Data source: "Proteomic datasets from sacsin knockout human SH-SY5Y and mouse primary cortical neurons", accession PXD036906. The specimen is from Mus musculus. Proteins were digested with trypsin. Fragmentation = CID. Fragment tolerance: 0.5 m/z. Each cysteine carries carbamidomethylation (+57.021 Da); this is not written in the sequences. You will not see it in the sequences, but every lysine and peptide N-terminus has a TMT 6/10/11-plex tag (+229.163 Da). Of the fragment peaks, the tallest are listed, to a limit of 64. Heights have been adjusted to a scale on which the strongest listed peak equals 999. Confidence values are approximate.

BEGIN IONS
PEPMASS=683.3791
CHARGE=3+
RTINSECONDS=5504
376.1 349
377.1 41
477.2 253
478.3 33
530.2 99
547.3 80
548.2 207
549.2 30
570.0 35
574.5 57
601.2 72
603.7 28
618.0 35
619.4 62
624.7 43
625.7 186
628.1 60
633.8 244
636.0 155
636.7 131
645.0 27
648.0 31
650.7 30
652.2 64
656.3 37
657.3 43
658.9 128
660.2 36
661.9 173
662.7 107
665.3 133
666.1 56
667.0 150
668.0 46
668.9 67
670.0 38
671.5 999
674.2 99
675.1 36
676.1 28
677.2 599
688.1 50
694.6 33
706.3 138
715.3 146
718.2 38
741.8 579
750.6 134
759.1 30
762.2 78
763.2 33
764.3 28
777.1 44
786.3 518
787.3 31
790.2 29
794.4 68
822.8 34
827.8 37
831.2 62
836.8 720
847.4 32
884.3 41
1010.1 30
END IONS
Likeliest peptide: GLGNYLYNFASAATK [0.99]
Precursor error: +0.5 ppm; Intensity explained: 61%; Backbone bonds with an ion: 7 of 14; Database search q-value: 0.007; Protein match: Synapse-associated protein 1 (Syap1, Q9D5V6); Order taken from the database: G1-L6, Y7-F9
Peaks accounted for: [(376.1, "y1+"), (377.1, "y1+ 13C"), (477.2, "y2+"), (478.3, "y2+ 13C"), (530.2, "y3-H2O+"), (548.2, "y3+"), (549.2, "y3+ 13C"), (619.4, "y4+"), (636.7, "b9++"), (671.5, "b10++"), (677.2, "precursor-H2O+++"), (706.3, "y5+"), (715.3, "b11++"), (741.8, "b12-H2O++"), (786.3, "b13++"), (836.8, "b14++"), (847.4, "b6+")]